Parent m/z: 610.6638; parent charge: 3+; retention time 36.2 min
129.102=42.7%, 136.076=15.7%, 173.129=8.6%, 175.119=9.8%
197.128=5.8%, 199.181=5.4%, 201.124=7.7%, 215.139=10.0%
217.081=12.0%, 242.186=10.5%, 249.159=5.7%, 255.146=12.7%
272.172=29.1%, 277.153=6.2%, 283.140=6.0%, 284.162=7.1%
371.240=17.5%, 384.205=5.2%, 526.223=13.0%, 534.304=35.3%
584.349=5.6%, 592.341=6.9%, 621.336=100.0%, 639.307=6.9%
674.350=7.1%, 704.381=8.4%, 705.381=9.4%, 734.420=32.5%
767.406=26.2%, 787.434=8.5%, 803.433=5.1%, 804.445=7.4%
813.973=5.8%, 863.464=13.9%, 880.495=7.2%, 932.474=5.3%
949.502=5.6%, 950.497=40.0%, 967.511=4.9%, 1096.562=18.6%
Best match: IKPNANEISEISYVPR
Certainty: 98%
Close rivals: none found
Modifications: none
Formula: C81H132N22O26
Explained intensity: 74%
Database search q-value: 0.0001
Protein match: isopentenyl-diphosphate Delta-isomerase (PSYICH_LOCUS7914, A0A9P0CYU7)
Observed mass: 1828.970 Da
Identified fragments: 136.076 (Imm-Y), 173.129 (int IS-CO), 175.119 (y1), 197.128 (int VP), 201.124 (int IS), 217.081 (int SE), 242.186 (b2), 255.146 (y2-NH3), 272.172 (y2), 283.140 (int PNA), 371.240 (y3), 384.205 (b7^2), 526.223 (int PNANE), 534.304 (y4), 621.336 (y5), 639.307 (int PNANEI), 734.420 (y6), 767.406 (b7), 863.464 (y7), 880.495 (b8), 949.502 (b9-H2O), 950.497 (y8), 1096.562 (b10)

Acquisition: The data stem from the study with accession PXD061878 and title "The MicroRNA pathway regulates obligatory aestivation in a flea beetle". Sample organism: Psylliodes chrysocephalus. Sample conditions: material: whole body, adult females (pool of 4). Enzyme used for proteolysis: trypsin. For these measurements the instrument was Q Exactive and fragmentation was done by HCD.